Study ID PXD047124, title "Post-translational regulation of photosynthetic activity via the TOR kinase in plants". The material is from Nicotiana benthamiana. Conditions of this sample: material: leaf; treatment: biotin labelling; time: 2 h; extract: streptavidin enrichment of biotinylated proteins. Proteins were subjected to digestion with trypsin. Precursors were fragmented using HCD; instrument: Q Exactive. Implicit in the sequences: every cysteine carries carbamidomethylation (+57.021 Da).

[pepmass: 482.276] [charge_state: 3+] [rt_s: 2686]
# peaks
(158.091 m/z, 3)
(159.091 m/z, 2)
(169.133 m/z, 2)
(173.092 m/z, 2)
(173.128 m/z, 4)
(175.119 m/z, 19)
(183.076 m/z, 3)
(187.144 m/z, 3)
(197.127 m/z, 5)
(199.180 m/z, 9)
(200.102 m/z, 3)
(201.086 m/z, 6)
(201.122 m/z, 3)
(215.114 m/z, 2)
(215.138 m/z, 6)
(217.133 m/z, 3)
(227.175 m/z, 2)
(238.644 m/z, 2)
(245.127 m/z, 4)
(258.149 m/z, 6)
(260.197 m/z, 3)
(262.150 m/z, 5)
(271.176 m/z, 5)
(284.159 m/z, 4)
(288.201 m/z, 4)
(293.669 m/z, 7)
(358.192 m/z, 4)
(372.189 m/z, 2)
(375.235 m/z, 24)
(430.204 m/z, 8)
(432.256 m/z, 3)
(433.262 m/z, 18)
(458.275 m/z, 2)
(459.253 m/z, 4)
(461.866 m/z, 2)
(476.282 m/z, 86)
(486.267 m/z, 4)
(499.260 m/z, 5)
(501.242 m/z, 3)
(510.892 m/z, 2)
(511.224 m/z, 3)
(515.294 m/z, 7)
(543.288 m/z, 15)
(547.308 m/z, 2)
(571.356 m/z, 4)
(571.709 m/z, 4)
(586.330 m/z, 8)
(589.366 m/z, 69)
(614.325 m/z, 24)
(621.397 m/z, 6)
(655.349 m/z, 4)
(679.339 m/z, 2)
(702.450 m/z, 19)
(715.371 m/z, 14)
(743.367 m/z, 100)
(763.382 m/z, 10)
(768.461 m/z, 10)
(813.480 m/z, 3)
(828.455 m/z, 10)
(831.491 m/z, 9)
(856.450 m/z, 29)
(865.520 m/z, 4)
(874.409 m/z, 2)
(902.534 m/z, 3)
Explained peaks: 158.091 [y1-17], 173.092 [int. AE-28], 173.128 [int. SI-28], 175.119 [y1], 183.076 [int. AE-18], 187.144 [int. TI-28], 197.127 [int. TI-18], 199.180 [int. II-28], 201.086 [int. AE], 201.122 [int. SI], 215.138 [int. TI], 227.175 [int. II], 238.644 [y4^2], 271.176 [y2-17], 288.201 [y2], 372.189 [b7^2], 375.235 [y3], 430.204 [b4], 458.275 [y4-18], 459.253 [y4-17], 476.282 [y4], 486.267 [int. RDTI], 515.294 [a5], 543.288 [b5], 571.356 [y5-18], 586.330 [a6], 589.366 [y5], 614.325 [b6], 702.450 [y6], 715.371 [a7], 743.367 [b7], 813.480 [y7-18], 828.455 [a8], 831.491 [y7], 856.450 [b8], 902.534 [y8]
Likeliest peptide: GRDTIAEIITSIR
Assignment confidence: confident, 99%
Competing matches: none
PTMs: none | Elemental formula: C61H109N19O21 | Share of listed intensity explained: 81% | Cleavages seen: 9 of 12 | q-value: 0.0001 | Protein: Small ribosomal subunit protein uS8c (rps8, Q3C1M0) | Protein positions: 2-14 | Observed mass: 1443.806 Da | Order not shown by the fragments: G1-T4